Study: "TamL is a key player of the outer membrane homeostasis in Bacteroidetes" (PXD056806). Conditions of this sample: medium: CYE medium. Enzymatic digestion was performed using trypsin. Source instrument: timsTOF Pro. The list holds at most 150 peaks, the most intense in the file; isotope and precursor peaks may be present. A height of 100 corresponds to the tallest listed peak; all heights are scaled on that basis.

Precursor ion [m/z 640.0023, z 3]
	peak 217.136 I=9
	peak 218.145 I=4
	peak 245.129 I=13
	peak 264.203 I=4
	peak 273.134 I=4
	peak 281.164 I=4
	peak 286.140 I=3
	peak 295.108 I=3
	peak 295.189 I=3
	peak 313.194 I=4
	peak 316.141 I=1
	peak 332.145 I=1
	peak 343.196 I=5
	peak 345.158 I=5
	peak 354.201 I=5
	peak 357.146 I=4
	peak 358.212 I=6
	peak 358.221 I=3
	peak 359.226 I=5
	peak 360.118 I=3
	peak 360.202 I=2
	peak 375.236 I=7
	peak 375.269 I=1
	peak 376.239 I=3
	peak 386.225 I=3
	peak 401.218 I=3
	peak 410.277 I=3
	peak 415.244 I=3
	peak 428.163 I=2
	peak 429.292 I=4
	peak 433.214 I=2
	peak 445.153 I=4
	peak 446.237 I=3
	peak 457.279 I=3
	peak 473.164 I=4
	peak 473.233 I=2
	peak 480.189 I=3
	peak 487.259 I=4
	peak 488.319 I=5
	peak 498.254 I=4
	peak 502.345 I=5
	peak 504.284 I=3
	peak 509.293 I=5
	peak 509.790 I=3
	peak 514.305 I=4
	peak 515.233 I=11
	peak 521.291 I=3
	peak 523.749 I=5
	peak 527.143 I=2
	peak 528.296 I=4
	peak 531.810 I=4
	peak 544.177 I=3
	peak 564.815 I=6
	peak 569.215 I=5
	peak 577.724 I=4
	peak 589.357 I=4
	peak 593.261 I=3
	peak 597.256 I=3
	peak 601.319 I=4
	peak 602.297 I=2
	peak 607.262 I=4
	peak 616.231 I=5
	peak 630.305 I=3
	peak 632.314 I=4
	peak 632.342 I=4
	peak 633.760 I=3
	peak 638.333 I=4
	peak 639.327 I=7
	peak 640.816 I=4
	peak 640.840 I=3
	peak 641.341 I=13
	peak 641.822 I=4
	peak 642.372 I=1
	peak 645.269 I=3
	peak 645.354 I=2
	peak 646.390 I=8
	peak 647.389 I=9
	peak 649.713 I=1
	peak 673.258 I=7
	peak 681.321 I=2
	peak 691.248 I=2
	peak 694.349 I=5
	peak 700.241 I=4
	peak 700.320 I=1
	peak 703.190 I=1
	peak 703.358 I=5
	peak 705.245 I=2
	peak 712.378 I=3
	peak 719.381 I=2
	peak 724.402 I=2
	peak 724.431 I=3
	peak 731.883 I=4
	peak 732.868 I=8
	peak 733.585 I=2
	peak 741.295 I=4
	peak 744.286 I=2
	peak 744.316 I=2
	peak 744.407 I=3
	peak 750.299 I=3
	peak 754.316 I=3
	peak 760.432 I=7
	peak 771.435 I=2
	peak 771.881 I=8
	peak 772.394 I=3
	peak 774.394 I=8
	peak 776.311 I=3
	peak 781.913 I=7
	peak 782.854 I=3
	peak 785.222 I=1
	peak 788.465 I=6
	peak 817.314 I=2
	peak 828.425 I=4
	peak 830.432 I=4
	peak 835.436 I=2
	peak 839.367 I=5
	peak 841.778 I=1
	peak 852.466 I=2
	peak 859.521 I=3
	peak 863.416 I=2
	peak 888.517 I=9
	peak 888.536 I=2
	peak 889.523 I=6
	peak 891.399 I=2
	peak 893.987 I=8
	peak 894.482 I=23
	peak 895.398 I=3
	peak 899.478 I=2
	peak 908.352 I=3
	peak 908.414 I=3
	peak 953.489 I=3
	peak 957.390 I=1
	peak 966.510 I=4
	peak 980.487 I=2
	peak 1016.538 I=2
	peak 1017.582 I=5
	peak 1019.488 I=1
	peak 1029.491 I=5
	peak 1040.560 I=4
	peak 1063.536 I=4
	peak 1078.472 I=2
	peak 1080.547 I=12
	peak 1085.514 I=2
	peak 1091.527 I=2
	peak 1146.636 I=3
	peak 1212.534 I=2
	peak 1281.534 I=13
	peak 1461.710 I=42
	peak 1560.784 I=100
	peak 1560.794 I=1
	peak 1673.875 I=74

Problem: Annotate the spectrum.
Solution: [(217.14, "a2"), (245.13, "b2"), (286.14, "internal VGE"), (295.19, "y5^2+"), (358.21, "b3"), (375.24, "y3"), (376.24, "y3 M+1"), (429.29, "a4"), (445.15, "internal GEEE"), (457.28, "b4"), (488.32, "y4"), (509.29, "y9^2+"), (509.79, "y9^2+ M+1"), (514.31, "b5"), (564.82, "y10-H2O^2+"), (589.36, "y5"), (638.33, "y11^2+"), (646.39, "y6"), (694.35, "y12-NH3^2+"), (760.43, "y7"), (771.88, "y14-H2O^2+"), (772.39, "b7"), (828.43, "y15-H2O^2+"), (888.52, "y8"), (889.52, "y8 M+1"), (893.99, "y16^2+"), (1017.58, "y9"), (1461.71, "y13"), (1560.78, "y14"), (1673.88, "y15")]

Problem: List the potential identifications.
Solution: MLIVGEEEEKNGTISIR
Match probability: 99%

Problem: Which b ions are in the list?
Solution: b2, b3, b4, b5 and b7.

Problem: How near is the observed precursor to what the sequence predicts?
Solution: We calculate m/z 640.0032, so the error is -1.4 ppm.

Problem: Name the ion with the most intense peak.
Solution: m/z 1560.784 represents y14, namely the last 14 residues (VGEEEEKNGTISIR), charge 1+.

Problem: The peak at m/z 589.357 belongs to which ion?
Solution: m/z 589.357 is due to y5, that is, the last 5 residues (TISIR), charge 1+.